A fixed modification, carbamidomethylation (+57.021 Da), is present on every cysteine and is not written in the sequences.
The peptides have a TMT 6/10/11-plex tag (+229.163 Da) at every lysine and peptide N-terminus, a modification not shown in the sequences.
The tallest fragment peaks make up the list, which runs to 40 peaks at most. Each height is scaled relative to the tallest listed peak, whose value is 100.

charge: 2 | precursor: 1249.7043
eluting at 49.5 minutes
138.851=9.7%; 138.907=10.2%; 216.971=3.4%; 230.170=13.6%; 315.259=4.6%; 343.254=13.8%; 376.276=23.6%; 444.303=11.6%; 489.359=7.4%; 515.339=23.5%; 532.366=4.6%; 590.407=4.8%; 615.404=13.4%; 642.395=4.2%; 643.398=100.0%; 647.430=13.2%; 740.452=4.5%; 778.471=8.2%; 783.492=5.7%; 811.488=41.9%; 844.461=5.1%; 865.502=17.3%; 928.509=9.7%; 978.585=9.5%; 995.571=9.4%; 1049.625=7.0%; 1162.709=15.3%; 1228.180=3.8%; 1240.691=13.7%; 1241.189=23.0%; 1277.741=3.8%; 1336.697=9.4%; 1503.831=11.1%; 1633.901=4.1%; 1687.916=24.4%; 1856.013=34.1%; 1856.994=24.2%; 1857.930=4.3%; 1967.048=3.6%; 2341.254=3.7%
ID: LTAQPAPSPEDLALSMGTIK
How sure: 99%
Modifications: only the fixed ones | Molecular formula: C105[13C]8H190N24[15N]2O34S | Calculated monoisotopic mass: 2497.3868 Da | Precursor error: +2.9 ppm | Intensity explained: 88% | Bond coverage: 17 of 19 | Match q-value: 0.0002 | Neutral mass: 2497.394 Da | Order not fixed by the main ion series: P7-S8, P9-E10
Identified fragments: 643.40 b4+; 811.49 b6+; 1856.01 y16+; 1687.92 y14+; 376.28 y1+; 515.34 b3+; 1241.19 precursor-NH3++; 865.50 y6+; 1162.71 y9+; 343.25 b1+; 1240.69 precursor-H2O++; 230.17 tag ion; 615.40 a4+; 647.43 y4+; 444.30 b2+; 1503.83 y12+; 928.51 y16++; 978.59 y7+; 1336.70 b11+; 995.57 b8+; 778.47 y5+; 489.36 y2+; 1049.63 y8+; 783.49 a6+; 844.46 y14++; 590.41 y3+; 315.26 a1+; 740.45 b5+; 1633.90 b14+; 1277.74 y10+; 1967.05 y17-NH3+

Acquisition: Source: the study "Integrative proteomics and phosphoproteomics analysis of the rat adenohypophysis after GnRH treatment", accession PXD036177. Source organism: Rattus norvegicus. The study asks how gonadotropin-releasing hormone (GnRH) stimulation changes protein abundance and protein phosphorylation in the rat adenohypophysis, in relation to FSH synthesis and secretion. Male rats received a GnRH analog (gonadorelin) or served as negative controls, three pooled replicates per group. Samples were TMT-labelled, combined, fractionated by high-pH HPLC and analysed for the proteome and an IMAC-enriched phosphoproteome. Sample details: material: adenohypophysis; multiplexed conditions: negative control and GnRH (gonadorelin) treated. Proteins were proteolysed with trypsin. Mass spectrometer: Q Exactive HF. Fragmentation method: HCD.